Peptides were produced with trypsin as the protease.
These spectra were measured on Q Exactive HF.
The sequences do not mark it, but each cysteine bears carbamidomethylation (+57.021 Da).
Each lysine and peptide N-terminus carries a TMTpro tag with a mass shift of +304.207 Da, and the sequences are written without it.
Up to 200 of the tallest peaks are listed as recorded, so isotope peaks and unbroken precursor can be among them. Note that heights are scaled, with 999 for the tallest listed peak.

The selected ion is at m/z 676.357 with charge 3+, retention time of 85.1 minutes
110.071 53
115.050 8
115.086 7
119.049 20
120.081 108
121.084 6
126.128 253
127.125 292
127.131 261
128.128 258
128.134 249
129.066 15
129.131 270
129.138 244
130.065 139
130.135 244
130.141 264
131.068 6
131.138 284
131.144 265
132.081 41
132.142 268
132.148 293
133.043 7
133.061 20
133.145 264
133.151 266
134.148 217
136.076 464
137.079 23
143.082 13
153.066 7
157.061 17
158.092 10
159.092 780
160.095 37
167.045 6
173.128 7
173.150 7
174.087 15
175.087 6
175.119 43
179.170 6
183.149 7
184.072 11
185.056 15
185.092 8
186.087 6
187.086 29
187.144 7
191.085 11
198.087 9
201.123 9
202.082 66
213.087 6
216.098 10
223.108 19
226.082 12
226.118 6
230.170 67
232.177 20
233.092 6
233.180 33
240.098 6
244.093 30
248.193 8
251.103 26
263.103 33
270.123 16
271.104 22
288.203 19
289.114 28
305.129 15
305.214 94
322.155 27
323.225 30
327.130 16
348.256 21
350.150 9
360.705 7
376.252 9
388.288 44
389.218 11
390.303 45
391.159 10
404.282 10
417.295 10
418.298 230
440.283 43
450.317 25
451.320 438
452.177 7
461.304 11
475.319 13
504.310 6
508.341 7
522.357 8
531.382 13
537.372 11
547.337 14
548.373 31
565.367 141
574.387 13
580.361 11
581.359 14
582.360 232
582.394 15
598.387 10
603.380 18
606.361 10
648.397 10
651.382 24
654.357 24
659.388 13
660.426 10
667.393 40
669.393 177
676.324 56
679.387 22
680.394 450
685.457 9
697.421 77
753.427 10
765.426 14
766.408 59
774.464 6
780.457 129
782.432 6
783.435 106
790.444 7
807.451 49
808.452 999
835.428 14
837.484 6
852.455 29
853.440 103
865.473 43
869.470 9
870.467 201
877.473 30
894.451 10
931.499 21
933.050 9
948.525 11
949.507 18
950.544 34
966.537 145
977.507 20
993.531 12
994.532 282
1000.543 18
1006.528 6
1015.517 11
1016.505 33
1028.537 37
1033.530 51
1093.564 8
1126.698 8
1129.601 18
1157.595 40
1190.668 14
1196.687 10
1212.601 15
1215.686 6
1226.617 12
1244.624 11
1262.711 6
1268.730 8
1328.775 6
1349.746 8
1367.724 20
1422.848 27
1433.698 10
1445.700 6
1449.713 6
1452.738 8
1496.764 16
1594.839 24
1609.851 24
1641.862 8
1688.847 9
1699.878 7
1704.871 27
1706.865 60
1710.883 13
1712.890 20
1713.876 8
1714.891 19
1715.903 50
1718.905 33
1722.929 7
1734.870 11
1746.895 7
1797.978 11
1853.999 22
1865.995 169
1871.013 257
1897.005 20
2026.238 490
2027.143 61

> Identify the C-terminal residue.
That is lysine (K).

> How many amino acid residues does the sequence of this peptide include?
The peptide has 11 residues.

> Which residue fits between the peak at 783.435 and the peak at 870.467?
The peaks are 87.032 apart, matching serine (S) with residue mass 87.032.

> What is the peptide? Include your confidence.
{"LFDQWYSNSMK": "99%"}

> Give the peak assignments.
120.081 immonium F; 121.084 immonium F 13C; 126.128 tag reporter; 127.125 tag reporter; 127.131 tag reporter; 128.128 tag reporter; 128.134 tag reporter; 129.131 tag reporter; 129.138 tag reporter; 130.135 tag reporter; 130.141 tag reporter; 131.138 tag reporter; 131.144 tag reporter; 132.142 tag reporter; 132.148 tag reporter; 133.145 tag reporter; 133.151 tag reporter; 134.148 tag reporter; 136.076 immonium Y; 137.079 immonium Y 13C; 159.092 immonium W; 160.095 immonium W 13C; 174.087 internal-SN-CO; 184.072 internal-SN-H2O; 202.082 internal-SN; 216.098 internal-DQ-CO; 223.108 internal-YS-CO; 233.092 internal-YS-H2O; 244.093 internal-DQ; 251.103 internal-YS; 263.103 internal-FD; 271.104 internal-SNS-H2O; 289.114 internal-SNS; 305.214 intact tag; 322.155 internal-WY-CO; 350.150 internal-WY; 390.303 a1; 391.159 internal-FDQ; 418.298 b1; 451.320 y1; 452.177 internal-YSNS; 537.372 a2; 565.367 b2; 582.360 y2; 651.382 y3-H2O; 669.393 y3; 680.394 b3; 765.426 y4-H2O; 766.408 y4-NH3; 780.457 a4; 783.435 y4; 790.444 b4-H2O; 808.452 b4; 852.455 y5-H2O; 853.440 y5-NH3; 870.467 y5; 966.537 a5; 977.507 b5-NH3; 994.532 b5; 1015.517 y6-H2O; 1016.505 y6-NH3; 1033.530 y6; 1129.601 a6; 1157.595 b6; 1226.617 b7-H2O; 1244.624 b7; 1445.700 b9

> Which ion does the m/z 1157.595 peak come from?
At m/z 1157.595: b6, corresponding to the first 6 residues (LFDQWY), charge 1+.